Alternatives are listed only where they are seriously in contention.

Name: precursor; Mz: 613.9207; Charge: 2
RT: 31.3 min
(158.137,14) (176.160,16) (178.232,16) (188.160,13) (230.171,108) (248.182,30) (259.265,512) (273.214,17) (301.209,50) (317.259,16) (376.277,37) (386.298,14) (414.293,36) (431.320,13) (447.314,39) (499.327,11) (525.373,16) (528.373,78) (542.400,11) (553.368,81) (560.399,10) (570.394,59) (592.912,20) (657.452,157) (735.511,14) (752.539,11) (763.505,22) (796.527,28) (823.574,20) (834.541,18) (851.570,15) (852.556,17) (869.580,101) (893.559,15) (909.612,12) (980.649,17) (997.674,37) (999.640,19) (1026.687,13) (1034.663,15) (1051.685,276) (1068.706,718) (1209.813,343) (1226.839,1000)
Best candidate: [TMT6plex]-ALRPIAK[TMT6plex] (90%)
Modifications: a TMT 6/10/11-plex tag on the N-terminus and a TMT 6/10/11-plex tag on K7
Formula: C51[13C]8H105N13[15N]2O12
Mass error: -0.6 ppm
Backbone bonds with an ion: 6 of 6
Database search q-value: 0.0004
Observed mass: 1225.827 Da
What each peak is: 230.17 = tag ion; 273.21 = a1; 301.21 = b1; 376.28 = y1; 386.30 = a2; 414.29 = b2; 447.31 = y2; 542.40 = a3; 553.37 = b3-17; 560.40 = y3; 570.39 = b3; 657.45 = y4; 763.51 = b5-17; 796.53 = y5-17; 823.57 = a6; 834.54 = b6-17; 851.57 = b6; 909.61 = y6-17; 1226.84 = precursor

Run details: Biological source: Bacillus subtilis PY79. Digestion: trypsin. Spectra from Orbitrap Fusion.